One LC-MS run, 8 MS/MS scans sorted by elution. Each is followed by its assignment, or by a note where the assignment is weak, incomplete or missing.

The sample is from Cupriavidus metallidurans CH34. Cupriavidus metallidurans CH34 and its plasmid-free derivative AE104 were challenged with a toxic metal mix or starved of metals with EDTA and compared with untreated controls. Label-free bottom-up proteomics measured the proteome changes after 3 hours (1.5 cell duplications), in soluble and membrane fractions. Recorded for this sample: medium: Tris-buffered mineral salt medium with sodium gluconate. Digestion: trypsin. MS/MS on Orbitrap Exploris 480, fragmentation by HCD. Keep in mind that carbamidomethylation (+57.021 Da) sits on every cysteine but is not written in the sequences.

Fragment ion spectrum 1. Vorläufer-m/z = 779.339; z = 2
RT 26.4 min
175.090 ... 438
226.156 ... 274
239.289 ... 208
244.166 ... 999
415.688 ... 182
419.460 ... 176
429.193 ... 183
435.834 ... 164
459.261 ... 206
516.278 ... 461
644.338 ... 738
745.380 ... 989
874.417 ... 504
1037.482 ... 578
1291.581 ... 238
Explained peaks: y2 = 244.166, y5 = 459.261, y6 = 516.278, y8 = 644.338, y9 = 745.380, y10 = 874.417, y11 = 1037.482, y2-H2O = 226.156
Candidates, best first: {"M[Oxidation]AGGGMYETGAGGSAPK": "low", "MAGGGM[Oxidation]YETGAGGSAPK": "low"}
The peaks do not settle the modification site.

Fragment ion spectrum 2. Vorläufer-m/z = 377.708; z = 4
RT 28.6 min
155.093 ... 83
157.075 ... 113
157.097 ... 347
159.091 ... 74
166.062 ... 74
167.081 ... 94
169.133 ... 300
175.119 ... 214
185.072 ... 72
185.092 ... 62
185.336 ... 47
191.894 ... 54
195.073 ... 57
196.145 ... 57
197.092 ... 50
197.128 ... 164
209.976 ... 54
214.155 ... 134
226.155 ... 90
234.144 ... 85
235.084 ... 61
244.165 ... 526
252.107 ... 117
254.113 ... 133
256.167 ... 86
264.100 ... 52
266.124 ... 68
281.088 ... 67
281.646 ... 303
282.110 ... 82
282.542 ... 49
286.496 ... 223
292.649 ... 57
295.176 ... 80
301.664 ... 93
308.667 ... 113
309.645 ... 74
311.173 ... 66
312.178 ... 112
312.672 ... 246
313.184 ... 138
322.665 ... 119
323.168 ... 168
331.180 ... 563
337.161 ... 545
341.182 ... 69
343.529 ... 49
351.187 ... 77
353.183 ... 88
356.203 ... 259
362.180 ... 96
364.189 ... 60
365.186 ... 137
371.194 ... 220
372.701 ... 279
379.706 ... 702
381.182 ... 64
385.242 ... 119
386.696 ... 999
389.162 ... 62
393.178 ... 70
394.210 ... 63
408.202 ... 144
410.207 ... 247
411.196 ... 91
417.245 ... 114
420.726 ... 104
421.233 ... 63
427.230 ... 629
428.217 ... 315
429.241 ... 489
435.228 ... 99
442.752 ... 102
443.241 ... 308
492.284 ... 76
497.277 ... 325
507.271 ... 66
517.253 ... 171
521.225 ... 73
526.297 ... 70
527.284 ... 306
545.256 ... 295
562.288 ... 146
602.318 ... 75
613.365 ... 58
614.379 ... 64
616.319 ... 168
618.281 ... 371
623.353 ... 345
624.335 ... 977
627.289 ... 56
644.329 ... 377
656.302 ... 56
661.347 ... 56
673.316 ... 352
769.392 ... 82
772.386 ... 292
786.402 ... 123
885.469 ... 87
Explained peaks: y2 = 244.165, y3 = 313.184, y4 = 427.230, y5 = 526.297, y6 = 623.353, y6^2 = 312.178, b2 = 157.097, b3 = 256.167, b5 = 507.271, b6 = 644.329, b6^2 = 322.665, b7 = 772.386, b7^2 = 386.696, b8 = 885.469, b8^2 = 443.241, y2-H2O = 226.155, y3-H2O = 295.176, y4-NH3 = 410.207, y9-H2O^2 = 492.284, b4-NH3 = 353.183, b6-NH3 = 627.289, int PVN = 311.173, int GVNH = 408.202
Candidates, best first: {"VGVNHHQIPVNS[Dehydrated]PK": "high"}
Theoretical neutral mass: 1506.8055 Da

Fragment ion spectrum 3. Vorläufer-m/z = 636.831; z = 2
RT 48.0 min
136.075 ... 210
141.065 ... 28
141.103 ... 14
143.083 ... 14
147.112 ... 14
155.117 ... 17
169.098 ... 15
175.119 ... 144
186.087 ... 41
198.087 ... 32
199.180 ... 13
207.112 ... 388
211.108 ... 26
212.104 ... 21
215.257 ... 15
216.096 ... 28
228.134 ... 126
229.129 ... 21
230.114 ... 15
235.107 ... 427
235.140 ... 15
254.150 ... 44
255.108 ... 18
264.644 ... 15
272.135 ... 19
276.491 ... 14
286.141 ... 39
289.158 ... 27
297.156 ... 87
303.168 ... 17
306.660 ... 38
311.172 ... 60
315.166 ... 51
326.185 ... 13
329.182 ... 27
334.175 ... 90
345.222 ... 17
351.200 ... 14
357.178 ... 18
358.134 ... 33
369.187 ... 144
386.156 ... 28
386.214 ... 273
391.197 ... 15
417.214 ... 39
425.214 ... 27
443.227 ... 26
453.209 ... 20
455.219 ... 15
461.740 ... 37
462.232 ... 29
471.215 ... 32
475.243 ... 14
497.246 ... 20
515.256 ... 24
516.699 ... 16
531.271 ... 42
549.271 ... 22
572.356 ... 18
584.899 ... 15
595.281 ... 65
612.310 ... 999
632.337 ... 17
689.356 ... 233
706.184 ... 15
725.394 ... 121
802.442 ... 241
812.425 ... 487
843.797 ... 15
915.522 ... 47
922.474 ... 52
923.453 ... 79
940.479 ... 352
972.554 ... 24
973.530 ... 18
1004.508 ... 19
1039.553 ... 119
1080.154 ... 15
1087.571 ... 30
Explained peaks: y1 = 175.119, y3 = 345.222, y6 = 632.337, y7 = 689.356, y8 = 802.442, y9 = 915.522, y10 = 972.554, y11 = 1087.571, b3 = 186.087, b5 = 358.134, b6 = 471.215, y2-NH3 = 229.129, b6-H2O = 453.209, a6 = 443.227
Candidates, best first: {"GGAN[Deamidated]GIIGTGEVAR": "high"}
Theoretical neutral mass: 1271.6470 Da

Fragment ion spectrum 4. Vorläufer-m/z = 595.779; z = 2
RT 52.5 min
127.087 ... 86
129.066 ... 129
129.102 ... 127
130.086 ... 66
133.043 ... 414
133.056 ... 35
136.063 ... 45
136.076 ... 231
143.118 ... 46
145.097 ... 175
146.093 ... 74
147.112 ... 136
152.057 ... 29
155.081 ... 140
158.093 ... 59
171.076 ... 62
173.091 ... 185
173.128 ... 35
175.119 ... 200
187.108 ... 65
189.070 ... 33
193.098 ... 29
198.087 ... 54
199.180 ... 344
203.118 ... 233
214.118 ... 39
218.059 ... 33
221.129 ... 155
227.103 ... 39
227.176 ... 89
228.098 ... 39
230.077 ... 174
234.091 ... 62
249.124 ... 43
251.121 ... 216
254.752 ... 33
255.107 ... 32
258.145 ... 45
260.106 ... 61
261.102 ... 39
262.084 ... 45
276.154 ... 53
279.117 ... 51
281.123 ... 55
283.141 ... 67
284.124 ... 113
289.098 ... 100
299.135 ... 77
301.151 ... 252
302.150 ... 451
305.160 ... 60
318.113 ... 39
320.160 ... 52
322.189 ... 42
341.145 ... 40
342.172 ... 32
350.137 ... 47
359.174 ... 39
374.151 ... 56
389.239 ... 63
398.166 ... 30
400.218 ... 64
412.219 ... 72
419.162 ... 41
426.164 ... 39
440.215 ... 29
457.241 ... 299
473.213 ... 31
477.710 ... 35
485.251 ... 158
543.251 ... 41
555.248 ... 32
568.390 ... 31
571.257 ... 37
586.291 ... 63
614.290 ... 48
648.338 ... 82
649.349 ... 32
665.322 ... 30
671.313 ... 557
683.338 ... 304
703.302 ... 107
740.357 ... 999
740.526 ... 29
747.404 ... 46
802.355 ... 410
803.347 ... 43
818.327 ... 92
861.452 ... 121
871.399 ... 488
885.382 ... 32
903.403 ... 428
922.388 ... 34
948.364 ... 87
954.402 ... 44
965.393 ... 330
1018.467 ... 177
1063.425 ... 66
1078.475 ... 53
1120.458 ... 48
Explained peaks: y1 = 147.112, y3 = 301.151, y4 = 400.218, y5 = 457.241, y7 = 683.338, y7^2 = 342.172, y8 = 740.357, y9 = 871.399, y10 = 1018.467, b2 = 173.091, b3 = 320.160, y1-H2O = 129.102, y1-NH3 = 130.086, y2-NH3 = 227.103, y3-H2O = 283.141, y3-NH3 = 284.124, y5-NH3 = 440.215, y7-H2O = 665.322, b2-H2O = 155.081, b3-H2O = 302.150, a2 = 145.097, int GVG = 214.118, int GPEG = 341.145
Candidates, best first: {"ATFMGPEGVGN[Ammonia-loss]K": "moderate"}

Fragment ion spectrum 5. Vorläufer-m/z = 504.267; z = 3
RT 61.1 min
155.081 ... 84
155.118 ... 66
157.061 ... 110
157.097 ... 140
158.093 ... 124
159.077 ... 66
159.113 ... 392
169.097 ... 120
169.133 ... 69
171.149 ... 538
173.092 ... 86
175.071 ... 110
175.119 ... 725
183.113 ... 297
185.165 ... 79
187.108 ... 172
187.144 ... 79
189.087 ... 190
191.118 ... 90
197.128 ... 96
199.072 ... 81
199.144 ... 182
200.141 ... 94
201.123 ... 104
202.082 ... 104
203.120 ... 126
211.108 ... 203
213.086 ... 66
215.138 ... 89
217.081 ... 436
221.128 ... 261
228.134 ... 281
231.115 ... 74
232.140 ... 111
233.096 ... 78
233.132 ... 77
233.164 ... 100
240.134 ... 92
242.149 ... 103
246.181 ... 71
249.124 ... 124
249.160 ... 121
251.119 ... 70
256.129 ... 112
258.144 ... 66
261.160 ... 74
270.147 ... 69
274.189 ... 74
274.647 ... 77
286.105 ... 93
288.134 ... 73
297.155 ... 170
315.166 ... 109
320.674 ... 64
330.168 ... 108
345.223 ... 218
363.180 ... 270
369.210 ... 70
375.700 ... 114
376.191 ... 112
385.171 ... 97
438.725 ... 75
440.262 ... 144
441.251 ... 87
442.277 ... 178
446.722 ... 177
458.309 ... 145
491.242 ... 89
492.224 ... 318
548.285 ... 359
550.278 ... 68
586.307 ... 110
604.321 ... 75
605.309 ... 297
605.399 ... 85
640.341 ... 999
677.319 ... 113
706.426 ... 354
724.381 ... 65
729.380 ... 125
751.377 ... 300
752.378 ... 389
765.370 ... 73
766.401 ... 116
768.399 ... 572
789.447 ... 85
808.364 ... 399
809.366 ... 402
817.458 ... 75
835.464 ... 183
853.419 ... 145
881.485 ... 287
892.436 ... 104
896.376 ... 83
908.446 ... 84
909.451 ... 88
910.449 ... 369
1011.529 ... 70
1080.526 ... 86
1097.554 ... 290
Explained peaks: y1 = 175.119, y2 = 274.189, y3 = 345.223, y4 = 442.277, y6 = 640.341, y6^2 = 320.674, y7 = 768.399, y8 = 881.485, y10 = 1097.554, b2 = 228.134, b3 = 315.166, y1-NH3 = 158.093, y7-NH3 = 751.377, y7-H2O^2 = 375.700, y7-NH3^2 = 376.191, y10-NH3 = 1080.526, b2-NH3 = 211.108, b3-H2O = 297.155, a2 = 200.141, int SEL = 330.168
Candidates, best first: {"LNSVSELQDT[Dehydrated]PAVR": "low", "LNSVSELQD[Dehydrated]TPAVR": "very low"}
The peaks do not settle the modification site.

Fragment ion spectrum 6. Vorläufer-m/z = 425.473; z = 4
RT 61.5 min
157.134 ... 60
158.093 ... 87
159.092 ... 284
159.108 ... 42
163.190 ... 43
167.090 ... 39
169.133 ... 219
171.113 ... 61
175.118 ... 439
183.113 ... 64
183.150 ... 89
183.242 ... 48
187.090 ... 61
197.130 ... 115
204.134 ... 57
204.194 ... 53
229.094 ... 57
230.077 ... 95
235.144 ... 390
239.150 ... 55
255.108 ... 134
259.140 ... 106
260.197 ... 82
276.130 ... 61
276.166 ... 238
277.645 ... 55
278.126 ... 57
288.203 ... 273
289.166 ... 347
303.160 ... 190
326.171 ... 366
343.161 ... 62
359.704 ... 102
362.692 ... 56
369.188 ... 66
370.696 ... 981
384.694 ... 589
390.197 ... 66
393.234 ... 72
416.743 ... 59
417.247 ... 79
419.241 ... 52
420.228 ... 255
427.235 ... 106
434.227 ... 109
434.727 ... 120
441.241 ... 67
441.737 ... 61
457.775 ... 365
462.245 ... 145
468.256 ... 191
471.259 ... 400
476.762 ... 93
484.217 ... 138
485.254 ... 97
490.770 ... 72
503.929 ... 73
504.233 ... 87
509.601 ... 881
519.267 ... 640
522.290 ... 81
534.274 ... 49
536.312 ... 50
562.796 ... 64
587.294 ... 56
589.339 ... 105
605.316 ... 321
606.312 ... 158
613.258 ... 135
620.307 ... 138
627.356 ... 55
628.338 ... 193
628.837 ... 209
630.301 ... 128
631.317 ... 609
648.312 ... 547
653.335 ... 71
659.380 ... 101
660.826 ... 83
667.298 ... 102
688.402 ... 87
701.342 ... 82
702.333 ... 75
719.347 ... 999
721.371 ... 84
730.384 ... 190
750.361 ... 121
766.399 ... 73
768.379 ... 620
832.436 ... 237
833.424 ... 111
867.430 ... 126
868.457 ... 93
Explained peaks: y1 = 175.118, y2 = 276.166, y3 = 462.245, y4 = 519.267, y5 = 648.312, y6 = 719.347, y7 = 832.436, y8^2 = 485.254, b6 = 730.384, b7^2 = 434.227, b8^2 = 490.770, y1-NH3 = 158.093, y2-NH3 = 259.140, y5-H2O = 630.301, y6-H2O = 701.342, y6-NH3 = 702.333, y11-NH3^2 = 660.826, a2 = 235.144, int RPD = 369.188, int YVR = 419.241, int VRPD = 468.256, imm. W = 159.092, b7^2 isotope = 434.727
Candidates, best first: {"VYVRPDHLAEGWTR": "very high"}
Theoretical neutral mass: 1697.8638 Da

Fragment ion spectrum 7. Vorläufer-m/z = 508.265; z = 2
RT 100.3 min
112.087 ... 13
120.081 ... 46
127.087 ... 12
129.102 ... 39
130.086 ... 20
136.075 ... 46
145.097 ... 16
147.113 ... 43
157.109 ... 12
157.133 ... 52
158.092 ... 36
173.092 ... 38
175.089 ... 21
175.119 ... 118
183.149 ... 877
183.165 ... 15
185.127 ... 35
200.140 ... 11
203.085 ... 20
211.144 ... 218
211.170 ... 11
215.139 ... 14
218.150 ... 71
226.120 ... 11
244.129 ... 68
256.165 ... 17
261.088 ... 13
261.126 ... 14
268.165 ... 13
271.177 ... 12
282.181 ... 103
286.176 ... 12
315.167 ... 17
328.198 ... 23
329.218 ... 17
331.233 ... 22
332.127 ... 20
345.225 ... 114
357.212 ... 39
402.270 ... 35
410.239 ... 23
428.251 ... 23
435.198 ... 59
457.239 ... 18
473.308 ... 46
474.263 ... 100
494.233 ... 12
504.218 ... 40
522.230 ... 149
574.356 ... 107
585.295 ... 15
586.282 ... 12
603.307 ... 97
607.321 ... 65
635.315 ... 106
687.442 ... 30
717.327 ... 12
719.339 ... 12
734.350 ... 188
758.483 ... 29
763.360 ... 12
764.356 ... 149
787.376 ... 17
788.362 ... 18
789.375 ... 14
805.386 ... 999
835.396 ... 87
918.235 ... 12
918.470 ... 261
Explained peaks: y1 = 175.119, y3 = 345.225, y4 = 474.263, y5 = 603.307, y6 = 734.350, y7 = 805.386, y8 = 918.470, b2 = 211.144, b3 = 282.181, y1-H2O = 157.109, y1-NH3 = 158.092, y2-NH3 = 271.177, y3-NH3 = 328.198, y4-NH3 = 457.239, y5-H2O = 585.295, y5-NH3 = 586.282, y6-NH3 = 717.327, y7-H2O = 787.376, y7-NH3 = 788.362, a2 = 183.149, int IA-CO = 157.133, int AM-CO = 175.089, int IA = 185.127, int AM = 203.085, int ME = 261.088, int AME = 332.127, imm. R-NH3 = 112.087
Candidates, best first: {"PIAMEEGLR": "very high"}
Theoretical neutral mass: 1014.5168 Da

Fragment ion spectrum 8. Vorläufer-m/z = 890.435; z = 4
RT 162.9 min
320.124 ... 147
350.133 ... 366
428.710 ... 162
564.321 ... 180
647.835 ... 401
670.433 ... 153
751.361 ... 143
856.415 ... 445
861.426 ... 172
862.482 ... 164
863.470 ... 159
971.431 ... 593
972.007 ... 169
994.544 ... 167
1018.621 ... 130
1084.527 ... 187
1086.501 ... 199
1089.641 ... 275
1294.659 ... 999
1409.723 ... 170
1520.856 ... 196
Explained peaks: y7 = 856.415, y7^2 = 428.710, y8 = 971.431, y9 = 1084.527, y11 = 1294.659, y11^2 = 647.835, b3 = 350.133, int DGF = 320.124
Candidates, best first: {"AYDLESAMDGFAPAMGPNTVIIPLLN[Deamidated]GMQHLDR": "low"}